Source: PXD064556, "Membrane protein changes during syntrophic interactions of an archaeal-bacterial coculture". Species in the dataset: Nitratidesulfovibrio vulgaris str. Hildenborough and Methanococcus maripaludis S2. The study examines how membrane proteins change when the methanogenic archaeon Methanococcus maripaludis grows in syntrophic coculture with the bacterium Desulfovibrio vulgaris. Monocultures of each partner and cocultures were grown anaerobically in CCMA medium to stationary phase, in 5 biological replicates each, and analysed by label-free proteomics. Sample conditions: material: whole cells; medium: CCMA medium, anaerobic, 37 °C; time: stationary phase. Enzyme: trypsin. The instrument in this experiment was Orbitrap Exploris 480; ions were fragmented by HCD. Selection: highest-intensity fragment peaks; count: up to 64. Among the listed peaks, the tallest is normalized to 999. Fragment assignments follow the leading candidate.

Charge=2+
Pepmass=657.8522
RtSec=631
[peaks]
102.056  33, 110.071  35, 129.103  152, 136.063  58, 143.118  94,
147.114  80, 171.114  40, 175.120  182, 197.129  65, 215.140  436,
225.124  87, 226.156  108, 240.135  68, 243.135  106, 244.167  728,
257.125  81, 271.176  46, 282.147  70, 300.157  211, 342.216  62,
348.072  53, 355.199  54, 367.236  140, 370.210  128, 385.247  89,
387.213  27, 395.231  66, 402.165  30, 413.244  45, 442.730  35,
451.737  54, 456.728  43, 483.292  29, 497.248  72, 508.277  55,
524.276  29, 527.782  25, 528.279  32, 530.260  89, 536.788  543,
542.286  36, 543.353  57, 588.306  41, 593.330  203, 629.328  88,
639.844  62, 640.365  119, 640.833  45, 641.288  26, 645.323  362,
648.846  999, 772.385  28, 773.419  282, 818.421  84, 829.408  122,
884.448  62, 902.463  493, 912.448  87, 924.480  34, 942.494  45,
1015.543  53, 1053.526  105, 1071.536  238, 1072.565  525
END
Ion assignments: 147.11 = y(1), 244.17 = y(2), 588.31 = y(5), 645.32 = y(6), 773.42 = y(7), 387.21 = y(7)^2, 902.46 = y(8), 451.74 = y(8)^2, 1015.54 = y(9), 508.28 = y(9)^2, 1072.57 = y(10), 536.79 = y(10)^2, 593.33 = y(11)^2, 243.14 = b(2), 300.16 = b(3), 413.24 = b(4), 542.29 = b(5), 942.49 = b(9), 1071.54 = b(10), 129.10 = y(1)-18, 226.16 = y(2)-18, 355.20 = y(3)-18, 884.45 = y(8)-18, 442.73 = y(8)-18^2, 527.78 = y(10)-18^2, 528.28 = y(10)-17^2, 225.12 = b(2)-18, 282.15 = b(3)-18, 395.23 = b(4)-18, 524.28 = b(5)-18, 924.48 = b(9)-18, 1053.53 = b(10)-18, 102.06 = a(1), 215.14 = a(2), 385.25 = a(4), 648.85 = parent-18^2, 143.12 = internal-IG-28, 171.11 = internal-IG, 402.17 = internal-GSQE
Top hit: EIGIEKGSQEPK
Estimated confidence: 75%
Alternatives: ELGIEKGSQEPK, 25%
Observed mass: 1313.690 Da